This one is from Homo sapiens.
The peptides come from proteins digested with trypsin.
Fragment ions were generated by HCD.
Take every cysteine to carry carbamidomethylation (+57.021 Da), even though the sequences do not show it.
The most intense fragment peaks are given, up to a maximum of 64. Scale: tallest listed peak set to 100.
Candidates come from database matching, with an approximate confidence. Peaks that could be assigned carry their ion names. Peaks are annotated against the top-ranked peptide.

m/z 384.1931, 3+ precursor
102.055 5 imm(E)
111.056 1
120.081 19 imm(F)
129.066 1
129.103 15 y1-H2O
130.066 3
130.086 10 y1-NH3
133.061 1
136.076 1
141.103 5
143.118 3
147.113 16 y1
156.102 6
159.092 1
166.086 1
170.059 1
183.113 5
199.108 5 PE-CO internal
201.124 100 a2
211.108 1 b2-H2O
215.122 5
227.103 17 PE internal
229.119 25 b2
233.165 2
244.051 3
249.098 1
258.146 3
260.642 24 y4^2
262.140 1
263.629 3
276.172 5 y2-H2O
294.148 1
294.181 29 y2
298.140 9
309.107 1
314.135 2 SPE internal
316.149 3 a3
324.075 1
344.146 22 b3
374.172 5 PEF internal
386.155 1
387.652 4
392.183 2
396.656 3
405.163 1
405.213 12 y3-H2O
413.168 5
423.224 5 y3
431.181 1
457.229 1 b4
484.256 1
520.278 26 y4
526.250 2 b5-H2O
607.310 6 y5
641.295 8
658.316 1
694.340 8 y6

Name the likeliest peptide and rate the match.
DIDISSPEFK (0.99)

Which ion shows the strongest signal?
The identity of the m/z 201.124 peak is a2: the first 2 residues (DI), charge 1+, minus CO.

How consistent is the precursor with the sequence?
From the calculated m/z, 384.1924, an error of +1.8 ppm follows.

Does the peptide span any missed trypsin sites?
None.